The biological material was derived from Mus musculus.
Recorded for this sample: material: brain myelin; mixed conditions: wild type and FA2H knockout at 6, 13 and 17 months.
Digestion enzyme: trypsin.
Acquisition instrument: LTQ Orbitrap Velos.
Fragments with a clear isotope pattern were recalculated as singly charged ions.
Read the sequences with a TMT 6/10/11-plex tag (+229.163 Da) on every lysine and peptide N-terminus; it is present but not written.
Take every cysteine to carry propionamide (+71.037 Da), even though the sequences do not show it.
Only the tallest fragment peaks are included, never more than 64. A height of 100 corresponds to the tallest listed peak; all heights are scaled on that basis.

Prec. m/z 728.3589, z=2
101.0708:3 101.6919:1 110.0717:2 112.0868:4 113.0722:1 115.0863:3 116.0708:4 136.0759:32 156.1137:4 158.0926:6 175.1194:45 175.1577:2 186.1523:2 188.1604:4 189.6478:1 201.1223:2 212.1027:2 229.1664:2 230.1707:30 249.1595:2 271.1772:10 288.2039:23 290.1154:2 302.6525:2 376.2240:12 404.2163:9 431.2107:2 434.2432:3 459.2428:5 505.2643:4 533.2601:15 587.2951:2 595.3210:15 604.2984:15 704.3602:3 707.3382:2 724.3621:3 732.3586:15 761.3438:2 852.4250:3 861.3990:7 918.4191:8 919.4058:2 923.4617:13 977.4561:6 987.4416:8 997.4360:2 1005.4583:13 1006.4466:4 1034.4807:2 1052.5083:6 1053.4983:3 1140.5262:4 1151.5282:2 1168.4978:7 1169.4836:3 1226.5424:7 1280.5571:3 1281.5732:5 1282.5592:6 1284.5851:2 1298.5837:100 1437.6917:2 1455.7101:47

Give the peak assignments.
175.1194 [y1]; 288.2039 [y2]; 595.3210 [y5]; 724.3621 [y6]; 852.4250 [y7]; 923.4617 [y8]; 1052.5083 [y9]; 404.2163 [b1]; 533.2601 [b2]; 604.2984 [b3]; 732.3586 [b4]; 861.3990 [b5]; 918.4191 [b6]; 1005.4583 [b7]; 158.0926 [y1-NH3]; 271.1772 [y2-NH3]; 434.2432 [y3-NH3]; 707.3382 [y6-NH3]; 1034.4807 [y9-H2O]; 987.4416 [b7-H2O]; 376.2240 [a1]; 505.2643 [a2]; 704.3602 [a4]; 977.4561 [a7]; 1455.7101 [precursor]; 101.0708 [Imm-Q]; 112.0868 [Imm-R-NH3]; 136.0759 [Imm-Y]; 230.1707 [whole tag]

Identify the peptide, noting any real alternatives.
CEAQEGSYLR (confidence 99%)